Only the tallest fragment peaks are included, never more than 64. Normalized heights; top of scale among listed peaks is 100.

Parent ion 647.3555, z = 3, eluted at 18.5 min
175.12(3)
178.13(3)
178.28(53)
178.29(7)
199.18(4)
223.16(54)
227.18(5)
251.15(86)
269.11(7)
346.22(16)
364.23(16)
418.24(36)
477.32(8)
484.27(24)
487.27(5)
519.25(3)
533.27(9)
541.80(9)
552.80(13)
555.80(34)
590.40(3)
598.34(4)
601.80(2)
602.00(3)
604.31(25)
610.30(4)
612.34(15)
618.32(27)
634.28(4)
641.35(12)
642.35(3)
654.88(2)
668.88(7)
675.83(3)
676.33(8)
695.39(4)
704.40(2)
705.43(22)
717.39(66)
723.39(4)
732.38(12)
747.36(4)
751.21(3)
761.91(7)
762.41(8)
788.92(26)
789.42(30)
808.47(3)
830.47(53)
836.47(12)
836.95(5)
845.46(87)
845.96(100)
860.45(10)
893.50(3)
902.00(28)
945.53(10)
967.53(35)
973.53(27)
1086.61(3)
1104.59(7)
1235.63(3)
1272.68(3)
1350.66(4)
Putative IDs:
  HLLLLDMHHIIADGVSR (60%)
  HLLLIDMHHIIADGVSR (35%)
Mass alone cannot separate the I and L versions.
Assigned peaks (top candidate):
m/z 845.96: y(15)++ M+1
m/z 845.46: y(15)++
m/z 251.15: b(2)
m/z 717.39: y(7)
m/z 223.16: a(2)
m/z 830.47: y(8)
m/z 418.24: y(4)
m/z 967.53: y(9)
m/z 555.80: b(9)++
m/z 789.42: y(14)++ M+1
m/z 902.00: y(16)++
m/z 973.53: b(8)
m/z 618.32: y(11)++
m/z 788.92: y(14)++
m/z 604.31: y(6)
m/z 484.27: y(9)++
m/z 705.43: b(6)
m/z 346.22: b(3)-H2O
m/z 364.23: b(3)
m/z 612.34: b(10)++
m/z 552.80: y(10)++
m/z 641.35: precursor-H2O+++
m/z 836.47: b(7)
m/z 732.38: y(13)++
m/z 945.53: a(8)
m/z 533.27: y(5)
m/z 477.32: b(4)
m/z 762.41: b(13)++ M+1
m/z 668.88: b(11)++
m/z 1104.59: y(10)
m/z 761.91: b(13)++
m/z 269.11: internal MH
m/z 227.18: internal LL
m/z 487.27: b(8)++
m/z 199.18: internal LL-CO
m/z 695.39: b(12)-H2O++
m/z 1350.66: y(12)
m/z 675.83: y(12)++
m/z 1235.63: y(11)
m/z 175.12: y(1)
m/z 808.47: a(7)
m/z 590.40: b(5)
m/z 519.25: internal MHHI
m/z 704.40: b(12)++

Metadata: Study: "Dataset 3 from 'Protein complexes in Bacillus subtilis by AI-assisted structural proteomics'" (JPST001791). The sample under study is from Bacillus subtilis subsp. subtilis str. 168. Experimental condition: strain: 168; material: cells, soluble proteome; treatment: in-cell crosslinking with DSSO; extract: crosslinked peptides enriched by cation exchange and size exclusion chromatography. Enzyme: trypsin. Mass spectrometer used: Orbitrap Fusion Lumos.